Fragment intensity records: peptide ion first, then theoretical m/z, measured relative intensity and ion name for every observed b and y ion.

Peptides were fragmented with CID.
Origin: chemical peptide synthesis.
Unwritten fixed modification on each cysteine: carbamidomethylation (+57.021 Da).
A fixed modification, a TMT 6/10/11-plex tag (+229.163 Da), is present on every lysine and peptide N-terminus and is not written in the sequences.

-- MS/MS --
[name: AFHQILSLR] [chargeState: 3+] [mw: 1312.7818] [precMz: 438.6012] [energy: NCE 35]
M/Z I(rel) assignment
175.119 20 y1
244.663 20 y4²⁺
288.203 30 y2
293.171 130 b3²⁺
357.200 999 b4²⁺
365.235 50 y6²⁺
375.235 150 y3
413.742 240 b5²⁺
448.276 120 b2
470.284 70 b6²⁺
488.319 450 y4
513.800 20 b7²⁺
585.335 380 b3
601.403 380 y5
713.393 20 b4
729.462 100 y6

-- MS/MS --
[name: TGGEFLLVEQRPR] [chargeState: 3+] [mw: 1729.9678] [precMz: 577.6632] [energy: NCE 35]
M/Z I(rel) assignment
175.119 70 y1
272.172 220 y2
278.669 500 y4²⁺
331.218 30 b1
343.191 40 y5²⁺
388.239 30 b2
392.725 70 y6²⁺
428.273 30 y3
445.261 70 b3
449.267 100 y7²⁺
505.809 170 y8²⁺
556.331 280 y4
643.864 30 y10²⁺
672.375 60 y11²⁺
685.374 999 y5
700.886 130 y12²⁺
721.372 739 b5
730.409 430 b11²⁺
778.935 380 b12²⁺
784.442 150 y6
834.456 579 b6
897.526 70 y7
947.540 260 b7
1010.611 10 y8
1046.608 80 b8
1175.651 200 b9

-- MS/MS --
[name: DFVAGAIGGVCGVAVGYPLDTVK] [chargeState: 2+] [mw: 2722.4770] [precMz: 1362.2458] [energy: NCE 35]
M/Z I(rel) assignment
475.344 30 y2
492.266 180 b2
576.392 470 y3
591.334 220 b3
662.371 250 b4
691.419 100 y4
719.393 350 b5
724.422 10 y12²⁺
790.430 619 b6
804.503 30 y5
882.482 30 y15²⁺
901.556 829 y6
903.514 629 b7
960.535 210 b8
967.535 20 y17²⁺
1003.053 10 y18²⁺
1017.557 290 b9
1031.564 20 y19²⁺
1064.619 170 y7
1067.082 20 y20²⁺
1116.625 410 b10
1121.640 999 y8
1190.151 50 y22²⁺
1220.709 300 y9
1276.656 200 b11
1291.746 569 y10
1333.677 110 b12
1390.814 60 y11
1432.746 430 b13
1447.836 200 y12
1503.783 380 b14
1602.851 519 b15
1607.866 300 y13
1659.873 150 b16
1706.935 70 y14
1763.956 130 y15
1820.978 490 y16
1822.936 330 b17
1919.989 20 b18
1934.062 130 y17

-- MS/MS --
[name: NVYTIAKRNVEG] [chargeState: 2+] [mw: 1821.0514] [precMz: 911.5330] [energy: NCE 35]
M/Z I(rel) assignment
344.213 169 b1
418.193 12 y4
443.282 169 b2
558.340 36 y8²⁺
574.294 108 y5
606.345 132 b3
608.864 36 y9²⁺
624.889 144 b7²⁺
690.396 60 y10²⁺
702.940 253 b8²⁺
707.393 217 b4
739.930 193 y11²⁺
759.961 385 b9²⁺
809.496 470 b10²⁺
820.477 144 b5
874.017 999 b11²⁺
891.514 132 b6
931.552 96 y6
1002.589 217 y7
1115.673 96 y8
1216.721 193 y9
1248.772 48 b7
1379.784 241 y10
1478.853 84 y11

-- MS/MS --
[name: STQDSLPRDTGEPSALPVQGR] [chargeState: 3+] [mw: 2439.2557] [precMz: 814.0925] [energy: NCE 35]
M/Z I(rel) assignment
317.202 10 b1
418.250 10 b2
546.308 20 b3
556.320 70 y5
557.806 40 b8²⁺
615.320 150 b9²⁺
661.335 500 b4
663.836 20 y13²⁺
665.844 20 b10²⁺
669.404 20 y6
694.354 20 b11²⁺
740.441 20 y7
748.367 40 b5
758.876 370 b12²⁺
790.413 70 y15²⁺
846.955 20 y16²⁺
850.918 20 b14²⁺
861.452 90 b6
886.437 110 b15²⁺
890.471 999 y17²⁺
924.526 290 y9
942.979 150 b16²⁺
947.984 20 y18²⁺
991.505 10 b17²⁺
1012.014 20 y19²⁺
1041.039 20 b18²⁺
1062.538 40 y20²⁺
1105.068 20 b19²⁺
1110.590 20 y11
1133.579 40 b20²⁺
1211.638 70 y12
1326.665 20 y13